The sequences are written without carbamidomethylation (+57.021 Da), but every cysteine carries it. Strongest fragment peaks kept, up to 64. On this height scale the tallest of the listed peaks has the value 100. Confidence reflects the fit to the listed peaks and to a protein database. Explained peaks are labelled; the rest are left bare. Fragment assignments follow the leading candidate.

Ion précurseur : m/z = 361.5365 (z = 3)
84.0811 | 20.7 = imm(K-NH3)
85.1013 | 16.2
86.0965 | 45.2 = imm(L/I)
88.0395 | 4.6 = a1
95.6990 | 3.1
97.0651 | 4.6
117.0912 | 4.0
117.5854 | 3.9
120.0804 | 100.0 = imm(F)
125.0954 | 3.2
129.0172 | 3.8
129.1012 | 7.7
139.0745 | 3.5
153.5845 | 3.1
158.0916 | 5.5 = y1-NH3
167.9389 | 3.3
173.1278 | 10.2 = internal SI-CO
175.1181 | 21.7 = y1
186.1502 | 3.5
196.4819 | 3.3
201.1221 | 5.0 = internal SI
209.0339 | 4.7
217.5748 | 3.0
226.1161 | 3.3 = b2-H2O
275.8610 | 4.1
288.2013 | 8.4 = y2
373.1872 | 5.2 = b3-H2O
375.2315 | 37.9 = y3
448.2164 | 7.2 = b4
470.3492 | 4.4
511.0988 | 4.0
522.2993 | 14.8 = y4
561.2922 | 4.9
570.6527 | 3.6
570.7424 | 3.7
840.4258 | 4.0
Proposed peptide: DKFGLFSIR
Estimated probability: 0.99
Monoisotopic mass: 1081.5920 Da; Mass error: -4.0 ppm; Backbone bonds with an ion: 5 of 8; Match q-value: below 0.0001; Source protein: Oxygen sensor histidine kinase NreB (NITMOv2_2552, A0A0K2GDD9); Position in protein: 450-458; Taxon: Nitrospira moscoviensis; Order not fixed by the main ion series: D1-G4

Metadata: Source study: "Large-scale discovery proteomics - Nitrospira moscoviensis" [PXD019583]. organism=Nitrospira moscoviensis. Sample conditions: run type: fraction series; strain: M-1; genome: NZ_CP011801.1; material: cells; medium: NOB mineral salts medium with nitrite; setting: membrane bioreactor, steady state; extract: soluble protein fraction, high pH reversed-phase fractionated; fraction: high pH fraction 6. Peptides were produced with trypsin as the protease. Run on Q Exactive.